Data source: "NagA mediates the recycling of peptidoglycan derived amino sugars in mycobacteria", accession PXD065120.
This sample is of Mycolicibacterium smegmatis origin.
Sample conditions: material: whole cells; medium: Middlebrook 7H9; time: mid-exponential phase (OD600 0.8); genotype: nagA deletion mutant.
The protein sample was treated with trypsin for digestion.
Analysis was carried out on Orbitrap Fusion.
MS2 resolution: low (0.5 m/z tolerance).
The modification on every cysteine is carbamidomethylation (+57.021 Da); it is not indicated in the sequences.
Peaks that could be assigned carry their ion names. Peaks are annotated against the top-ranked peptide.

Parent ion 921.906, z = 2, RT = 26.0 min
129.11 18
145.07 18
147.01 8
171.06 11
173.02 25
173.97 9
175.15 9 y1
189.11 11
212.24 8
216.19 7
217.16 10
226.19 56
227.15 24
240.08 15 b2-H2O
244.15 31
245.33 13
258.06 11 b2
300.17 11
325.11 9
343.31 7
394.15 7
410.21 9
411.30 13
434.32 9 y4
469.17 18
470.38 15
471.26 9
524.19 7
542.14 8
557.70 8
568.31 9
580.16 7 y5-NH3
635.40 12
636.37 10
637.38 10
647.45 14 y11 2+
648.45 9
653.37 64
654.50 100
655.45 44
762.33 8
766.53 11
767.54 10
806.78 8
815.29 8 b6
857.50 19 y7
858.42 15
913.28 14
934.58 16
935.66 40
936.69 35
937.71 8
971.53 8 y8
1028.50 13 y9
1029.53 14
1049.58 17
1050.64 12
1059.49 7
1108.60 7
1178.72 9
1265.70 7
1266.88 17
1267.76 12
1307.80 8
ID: EQYEHQGNPYYSTAR (probable, 90%)
Modified residues: none
Chemical formula: C80H111N23O28
Monoisotopic mass: 1841.7969 Da
Share of listed intensity explained: 11%
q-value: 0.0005
Protein match: Carboxyl transferase domain protein (MSMEG_4717, A0R1D9)
Species: Mycolicibacterium smegmatis